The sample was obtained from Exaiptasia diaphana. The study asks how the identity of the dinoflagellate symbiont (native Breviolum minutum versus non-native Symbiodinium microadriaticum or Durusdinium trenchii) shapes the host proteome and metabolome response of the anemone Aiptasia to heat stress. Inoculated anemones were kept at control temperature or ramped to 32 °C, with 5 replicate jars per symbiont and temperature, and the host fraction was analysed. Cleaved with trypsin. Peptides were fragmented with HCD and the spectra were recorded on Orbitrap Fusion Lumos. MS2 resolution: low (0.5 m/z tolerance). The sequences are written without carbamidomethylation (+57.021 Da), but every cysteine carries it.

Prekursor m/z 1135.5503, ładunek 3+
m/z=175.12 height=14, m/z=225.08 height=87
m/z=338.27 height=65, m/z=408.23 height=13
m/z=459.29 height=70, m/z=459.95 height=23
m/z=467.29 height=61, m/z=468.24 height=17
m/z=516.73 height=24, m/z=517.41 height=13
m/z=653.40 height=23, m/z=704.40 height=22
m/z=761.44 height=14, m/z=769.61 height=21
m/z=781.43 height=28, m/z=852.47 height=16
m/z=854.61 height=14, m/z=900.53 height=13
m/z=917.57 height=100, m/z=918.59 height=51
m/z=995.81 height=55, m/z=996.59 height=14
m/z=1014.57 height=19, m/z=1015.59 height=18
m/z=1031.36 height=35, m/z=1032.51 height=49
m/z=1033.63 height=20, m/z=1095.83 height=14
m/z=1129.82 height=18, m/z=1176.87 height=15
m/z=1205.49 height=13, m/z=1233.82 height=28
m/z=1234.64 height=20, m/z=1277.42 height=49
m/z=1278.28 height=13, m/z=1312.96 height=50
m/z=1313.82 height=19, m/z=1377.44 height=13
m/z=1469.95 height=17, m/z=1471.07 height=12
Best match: SHLEWQASGGYQAPANAVLGGYDN[Deamidated]GRPVYVAR - high
Formula: C151H222N44O47
Calculated mass: 3403.6334 Da
Bond coverage: 17 of 31
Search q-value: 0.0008
Protein: Uncharacterized protein (A0A913Y0X3)
Location: 105-136
Taxon: Exaiptasia diaphana
Stretches of unproven order: S1-H2, Y11-Q12, P14-N16, A17-V18, L19-D23, G25-R26, P27-A31
Annotation: 175.12 (y1), 225.08 (b2), 338.27 (b3), 459.29 (y8++), 467.29 (b4), 468.24 (b4 iso1), 653.40 (b5), 704.40 (y6), 769.61 (y14++), 781.43 (b6), 852.47 (b7), 854.61 (y16++), 900.53 (y8-NH3), 917.57 (y8), 918.59 (y8 iso1), 995.81 (y19++), 1014.57 (y9-H2O), 1031.36 (y20++), 1032.51 (y9), 1033.63 (y9 iso1), 1176.87 (y22++), 1205.49 (y23++), 1233.82 (y24++), 1277.42 (y25++), 1312.96 (y26++), 1469.95 (y28++)